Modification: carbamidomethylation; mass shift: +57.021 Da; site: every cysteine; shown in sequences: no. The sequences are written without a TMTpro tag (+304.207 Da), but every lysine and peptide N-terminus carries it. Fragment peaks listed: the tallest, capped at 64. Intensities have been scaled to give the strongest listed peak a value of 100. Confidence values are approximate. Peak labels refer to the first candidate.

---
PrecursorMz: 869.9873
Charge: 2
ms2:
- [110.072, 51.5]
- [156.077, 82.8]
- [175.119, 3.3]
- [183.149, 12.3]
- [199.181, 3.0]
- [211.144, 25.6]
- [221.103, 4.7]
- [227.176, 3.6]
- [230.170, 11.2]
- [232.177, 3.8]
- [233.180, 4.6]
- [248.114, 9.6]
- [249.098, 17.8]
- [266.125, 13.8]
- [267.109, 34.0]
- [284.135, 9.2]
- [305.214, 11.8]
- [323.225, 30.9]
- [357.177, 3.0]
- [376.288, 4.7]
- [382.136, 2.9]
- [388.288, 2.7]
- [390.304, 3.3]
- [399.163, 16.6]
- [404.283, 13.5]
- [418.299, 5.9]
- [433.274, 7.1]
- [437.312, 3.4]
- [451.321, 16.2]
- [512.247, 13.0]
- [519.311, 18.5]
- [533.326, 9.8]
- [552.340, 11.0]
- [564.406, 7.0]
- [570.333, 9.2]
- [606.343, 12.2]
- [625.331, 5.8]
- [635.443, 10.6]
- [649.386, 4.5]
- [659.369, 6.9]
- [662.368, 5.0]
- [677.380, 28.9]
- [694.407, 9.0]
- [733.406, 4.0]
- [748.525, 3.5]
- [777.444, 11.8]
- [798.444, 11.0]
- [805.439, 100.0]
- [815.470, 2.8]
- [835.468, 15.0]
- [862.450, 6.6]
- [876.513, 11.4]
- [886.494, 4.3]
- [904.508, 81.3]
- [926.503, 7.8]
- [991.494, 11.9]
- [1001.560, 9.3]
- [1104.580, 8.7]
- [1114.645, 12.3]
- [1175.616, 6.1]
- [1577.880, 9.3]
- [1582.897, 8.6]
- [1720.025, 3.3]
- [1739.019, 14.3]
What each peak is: {"y1": 156.077, "y2": 284.135, "y3": 399.163, "y4": 512.247, "y5": 625.331, "y7": 835.468, "b1": 404.283, "b2": 519.311, "b3": 606.343, "b4": 677.380, "b5": 805.439, "b6": 904.508, "b7": 1001.560, "b8": 1114.645, "y2-18": 266.125, "y2-17": 267.109, "y3-17": 382.136, "b4-18": 659.369, "b6-18": 886.494, "a1": 376.288, "a4": 649.386, "a5": 777.444, "a6": 876.513, "internal PL-28": 183.149, "internal LI-28": 199.181, "internal PL": 211.144, "internal LI": 227.176, "internal LDQ": 357.177, "internal PLIL": 437.312, "internal PLILD": 552.340, "H immonium": 110.072, "cleaved tag": 305.214}
Interpretation: VDSAQVPLILDQH (near certain, 99%)
Elemental formula: C71[13C]7H128N18[15N]2O24
Intensity explained: 70%
From protein: Alpha-sarcoglycan (SGCA, Q16586)
Residues: 375-387
Neutral mass: 1737.960 Da

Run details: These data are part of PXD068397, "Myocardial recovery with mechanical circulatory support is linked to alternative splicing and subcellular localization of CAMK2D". Material from Homo sapiens was analysed. Protease used: trypsin. Mass spectrometer used: Q Exactive HF-X. The peak lists were processed by MaxQuant, which moves fragments of known charge to their 1+ m/z.